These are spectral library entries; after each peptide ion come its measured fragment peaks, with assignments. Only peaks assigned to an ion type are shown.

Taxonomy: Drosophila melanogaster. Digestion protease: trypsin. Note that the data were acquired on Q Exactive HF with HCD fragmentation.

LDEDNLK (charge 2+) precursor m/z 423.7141
[129.102,0.14] <y1-H2O>,
[130.086,0.08] <y1-NH3>,
[147.113,0.16] <y1>,
[201.123,0.22] <a2>,
[229.118,0.27] <b2>,
[260.197,0.06] <y2>,
[357.215,0.04] <y3-NH3>,
[359.120,0.05] <internal EDN>,
[360.103,0.07] <internal DED>,
[374.240,0.11] <y3>,
[474.147,0.14] <internal DEDN>,
[489.266,0.21] <y4>,
[559.236,0.07] <a5>,
[570.204,0.07] <b5-NH3>,
[587.233,0.10] <b5>,
[600.298,0.13] <y5-H2O>,
[618.309,0.58] <y5>,
[715.328,0.06] <y6-H2O>,
[733.336,1.00] <y6>
Match probability: 0.99